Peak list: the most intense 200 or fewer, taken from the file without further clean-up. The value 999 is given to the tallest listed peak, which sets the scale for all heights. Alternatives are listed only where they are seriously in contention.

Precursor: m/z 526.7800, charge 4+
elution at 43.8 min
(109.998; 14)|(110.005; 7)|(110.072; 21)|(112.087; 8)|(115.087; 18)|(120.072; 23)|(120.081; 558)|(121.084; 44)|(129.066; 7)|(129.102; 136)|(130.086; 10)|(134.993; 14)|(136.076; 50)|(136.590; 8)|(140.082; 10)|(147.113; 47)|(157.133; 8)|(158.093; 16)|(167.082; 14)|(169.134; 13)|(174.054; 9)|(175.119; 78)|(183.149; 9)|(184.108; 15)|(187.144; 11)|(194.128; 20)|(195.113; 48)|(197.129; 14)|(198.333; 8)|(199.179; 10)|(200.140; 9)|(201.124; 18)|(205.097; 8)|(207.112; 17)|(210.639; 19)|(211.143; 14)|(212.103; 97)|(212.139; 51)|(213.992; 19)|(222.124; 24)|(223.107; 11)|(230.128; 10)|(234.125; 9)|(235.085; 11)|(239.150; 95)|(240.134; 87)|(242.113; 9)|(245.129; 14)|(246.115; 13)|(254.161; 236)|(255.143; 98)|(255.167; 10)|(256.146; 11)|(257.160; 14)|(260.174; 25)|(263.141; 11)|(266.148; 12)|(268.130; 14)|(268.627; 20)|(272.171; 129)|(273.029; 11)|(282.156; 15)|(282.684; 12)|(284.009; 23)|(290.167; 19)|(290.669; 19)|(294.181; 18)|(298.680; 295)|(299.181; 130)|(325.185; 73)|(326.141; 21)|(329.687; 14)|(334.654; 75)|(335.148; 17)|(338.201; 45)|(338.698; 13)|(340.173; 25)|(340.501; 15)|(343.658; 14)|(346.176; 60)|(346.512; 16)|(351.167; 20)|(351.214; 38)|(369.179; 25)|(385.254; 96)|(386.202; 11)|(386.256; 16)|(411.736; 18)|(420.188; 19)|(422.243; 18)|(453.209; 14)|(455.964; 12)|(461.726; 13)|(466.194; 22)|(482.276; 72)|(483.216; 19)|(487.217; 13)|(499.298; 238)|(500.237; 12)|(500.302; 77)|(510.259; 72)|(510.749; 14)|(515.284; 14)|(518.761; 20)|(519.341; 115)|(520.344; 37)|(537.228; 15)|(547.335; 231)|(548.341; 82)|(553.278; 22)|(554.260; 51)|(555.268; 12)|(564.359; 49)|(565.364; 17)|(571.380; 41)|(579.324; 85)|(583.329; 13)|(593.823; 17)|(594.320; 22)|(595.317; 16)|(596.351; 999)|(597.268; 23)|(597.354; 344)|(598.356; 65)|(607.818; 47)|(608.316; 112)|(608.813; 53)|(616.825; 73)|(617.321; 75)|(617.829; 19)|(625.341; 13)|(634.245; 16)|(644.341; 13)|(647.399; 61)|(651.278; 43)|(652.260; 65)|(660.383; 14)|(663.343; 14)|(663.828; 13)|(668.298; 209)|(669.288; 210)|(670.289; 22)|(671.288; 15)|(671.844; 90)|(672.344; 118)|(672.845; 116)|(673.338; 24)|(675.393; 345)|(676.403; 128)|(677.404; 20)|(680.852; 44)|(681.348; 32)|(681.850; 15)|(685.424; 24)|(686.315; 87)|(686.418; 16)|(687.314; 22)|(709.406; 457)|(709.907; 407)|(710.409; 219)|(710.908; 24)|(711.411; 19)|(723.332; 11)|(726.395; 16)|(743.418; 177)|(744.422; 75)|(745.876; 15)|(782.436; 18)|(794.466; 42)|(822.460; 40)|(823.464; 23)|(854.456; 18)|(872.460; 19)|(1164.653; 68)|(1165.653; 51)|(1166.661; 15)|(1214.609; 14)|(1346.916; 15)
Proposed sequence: QKENADPRPPVQFPNLPR at M+1
Confidence: 90%
Modifications: none | Molecular formula: C93H147N29O27 | Cleavages seen: 12 of 17 | Measured neutral mass: 2103.091 Da (M+1 peak) | Residues whose order the peaks leave open: Q1-K2, N4-D6, P7-R8, P10-V11
Ion assignments: y1 175.119, y2 272.171, y2++ 136.590, y3 385.254, y4 499.298, y5 596.351, y5++ 298.680, y6 743.418, y10 1164.653, y12++ 709.406, b2 257.160, b3 386.202, b6 686.315, b6++ 343.658, b9++ 518.761, b9+++ 346.176, b11++ 616.825, b12++ 680.852, y1-NH3 158.093, y2-H2O 254.161, y2-NH3 255.143, y4-NH3 482.276, y5-NH3 579.324, y5-NH3++ 290.167, y6-NH3 726.395, y7-NH3 854.456, b2-H2O 239.150, b2-NH3 240.134, b2-H2O++ 120.081, b3-NH3 369.179, b4-NH3 483.216, b4-NH3++ 242.113, b5-H2O 553.278, b5-NH3 554.260, b6-H2O 668.298, b6-NH3 669.288, b6-H2O++ 334.654, b6-NH3++ 335.148, b8-NH3++ 461.726, b11-H2O++ 607.818, b12-H2O++ 671.844, b12-NH3++ 672.344, b13-NH3++ 745.876, internal PV-CO 169.134, internal LP-CO 183.149, internal PN-CO 184.108, internal PP 195.113, internal PV 197.129, internal LP 211.143, internal PN 212.103, internal FP 245.129, internal PPV 294.181, internal PVQ 325.185, internal PRP 351.214, internal PPVQ 422.243, internal PRPPV 547.335, internal PRPPVQ 675.393, Imm-R-NH3 112.087, y2-H2O iso1 255.167, y2-NH3 iso1 256.146, y5-NH3++ iso1 290.669, y5++ iso1 299.181, b9+++ iso1 346.512, y3 iso1 386.256, y4 iso1 500.302, internal PRPPV iso1 548.341, b5-NH3 iso1 555.268, y5 iso1 597.354, y5 iso2 598.356, b11-H2O++ iso1 608.316, b11-H2O++ iso2 608.813, b11++ iso1 617.321, b11++ iso2 617.829, b6-NH3 iso1 670.289, b6-NH3 iso2 671.288, b12-NH3++ iso1 672.845, b12++ iso1 681.348, b12++ iso2 681.850, b6 iso1 687.314, y12++ iso1 709.907, y12++ iso2 710.409, y12++ iso3 710.908, y6 iso1 744.422, y10 iso1 1165.653, y10 iso2 1166.661

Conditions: The origin of the sample is Homo sapiens. The peptides result from digestion with trypsin. Fragmentation mode: HCD.